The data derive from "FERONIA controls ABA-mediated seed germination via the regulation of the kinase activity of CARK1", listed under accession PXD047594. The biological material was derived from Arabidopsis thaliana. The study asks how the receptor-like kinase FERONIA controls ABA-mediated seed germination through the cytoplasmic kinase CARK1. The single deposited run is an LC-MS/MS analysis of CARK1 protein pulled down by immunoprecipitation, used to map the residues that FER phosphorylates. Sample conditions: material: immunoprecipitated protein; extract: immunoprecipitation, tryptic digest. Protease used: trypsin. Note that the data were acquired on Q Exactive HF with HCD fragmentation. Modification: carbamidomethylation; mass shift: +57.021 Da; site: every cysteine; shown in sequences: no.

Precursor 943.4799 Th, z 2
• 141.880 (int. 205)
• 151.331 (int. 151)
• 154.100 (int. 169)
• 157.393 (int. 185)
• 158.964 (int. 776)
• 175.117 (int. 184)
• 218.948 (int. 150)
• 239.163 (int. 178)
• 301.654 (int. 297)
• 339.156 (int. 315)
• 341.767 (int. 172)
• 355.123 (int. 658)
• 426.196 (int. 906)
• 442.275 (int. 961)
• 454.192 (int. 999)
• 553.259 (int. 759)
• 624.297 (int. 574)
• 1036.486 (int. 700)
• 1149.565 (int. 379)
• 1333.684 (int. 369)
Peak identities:
175.12: y1
442.28: y4
1036.49: y9
1149.57: y10
1333.68: y12
355.12: b3
454.19: b4
553.26: b5
624.30: b6
426.20: a4
Best candidate: QEN[-17.0265]VVALLGYCVDGPLR
P(correct): 45%
Alternatives: Q[-17.0265]ENVVALLGYCVDGPLR - 30%
Too few site-determining ions to place the modification firmly.
Measured neutral mass: 1884.945 Da